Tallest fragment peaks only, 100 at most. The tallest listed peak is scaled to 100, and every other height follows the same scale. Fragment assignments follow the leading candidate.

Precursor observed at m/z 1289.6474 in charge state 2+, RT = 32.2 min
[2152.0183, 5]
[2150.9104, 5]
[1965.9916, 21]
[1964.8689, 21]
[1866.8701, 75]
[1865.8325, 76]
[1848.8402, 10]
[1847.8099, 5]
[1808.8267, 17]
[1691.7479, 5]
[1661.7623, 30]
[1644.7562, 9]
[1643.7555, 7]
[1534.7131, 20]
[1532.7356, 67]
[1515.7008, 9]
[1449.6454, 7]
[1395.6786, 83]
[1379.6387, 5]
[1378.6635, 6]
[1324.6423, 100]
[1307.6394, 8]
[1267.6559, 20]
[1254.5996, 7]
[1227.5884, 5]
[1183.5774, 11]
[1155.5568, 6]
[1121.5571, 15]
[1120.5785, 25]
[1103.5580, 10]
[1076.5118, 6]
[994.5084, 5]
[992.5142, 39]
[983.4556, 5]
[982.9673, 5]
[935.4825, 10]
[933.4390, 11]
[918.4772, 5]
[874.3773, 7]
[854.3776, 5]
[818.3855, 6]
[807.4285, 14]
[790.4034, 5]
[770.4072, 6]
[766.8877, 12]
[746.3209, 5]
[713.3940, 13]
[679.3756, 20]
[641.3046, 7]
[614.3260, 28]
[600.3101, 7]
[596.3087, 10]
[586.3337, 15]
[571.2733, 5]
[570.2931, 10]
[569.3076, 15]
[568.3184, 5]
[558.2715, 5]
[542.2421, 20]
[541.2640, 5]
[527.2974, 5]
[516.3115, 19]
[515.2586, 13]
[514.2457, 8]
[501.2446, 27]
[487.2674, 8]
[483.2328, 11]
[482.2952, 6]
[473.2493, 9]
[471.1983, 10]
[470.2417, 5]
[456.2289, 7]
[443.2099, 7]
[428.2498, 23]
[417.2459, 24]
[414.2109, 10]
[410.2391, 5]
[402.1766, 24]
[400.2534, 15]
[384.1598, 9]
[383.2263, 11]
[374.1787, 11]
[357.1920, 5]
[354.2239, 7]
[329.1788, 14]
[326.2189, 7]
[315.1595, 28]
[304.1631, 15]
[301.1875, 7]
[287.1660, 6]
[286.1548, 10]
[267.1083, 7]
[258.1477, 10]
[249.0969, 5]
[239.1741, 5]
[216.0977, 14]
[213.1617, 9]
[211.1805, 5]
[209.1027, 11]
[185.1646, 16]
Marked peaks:
304.1631,y(2)
417.2459,y(3)
516.3115,y(4)
679.3756,y(5)
807.4285,y(6)
935.4825,y(7)
992.5142,y(8)
1120.5785,y(9)
1267.6559,y(10)
1324.6423,y(11)
1395.6786,y(12)
1532.7356,y(13)
766.8877,y(13)^2+
1661.7623,y(14)
1808.8267,y(15)
933.4390,y(16)^2+
982.9673,y(17)^2+
213.1617,b(2)
428.2498,b(5)
614.3260,b(6)
713.3940,b(7)
770.4072,b(8)
1183.5774,b(11)
1254.5996,b(12)
1643.7555,b(16)
286.1548,y(2)-H2O
790.4034,y(6)-NH3
918.4772,y(7)-NH3
1103.5580,y(9)-NH3
1307.6394,y(11)-NH3
1378.6635,y(12)-NH3
1515.7008,y(13)-NH3
1644.7562,y(14)-NH3
1848.8402,y(16)-NH3
410.2391,b(5)-H2O
596.3087,b(6)-H2O
185.1646,a(2)
400.2534,a(5)
586.3337,a(6)
209.1027,internal HA
216.0977,internal SGA
249.0969,internal EH-H2O
267.1083,internal EH
329.1788,internal LSGA
357.1920,internal AWV
402.1766,internal SGAW
414.2109,internal GAWV
471.1983,internal GFEH
Call: VLSGAWVGFEHAGFQGQQYVLER, 0.99
Modified residues: none
Formula: C119H172N32O33
Monoisotopic mass: 2577.2765 Da
Error: +1.5 ppm
Explained intensity: 58%
Bonds covered: 18 of 22
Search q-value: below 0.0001
Protein match: Beta-crystallin A4 (Cryba4, Q9JJV0)
Position in protein: 49-71
Protein's organism: Mus musculus
Neutral mass: 2577.280 Da
Order not shown by the fragments: V1-L2, S3-A5, E22-R23

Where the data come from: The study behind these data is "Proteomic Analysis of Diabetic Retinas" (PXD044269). The analysed material came from Mus musculus. Sample conditions: strain: C57BL/6J; material: retina; extract: global proteome (no glycan enrichment). Digest: trypsin. Run on LTQ Orbitrap Velos.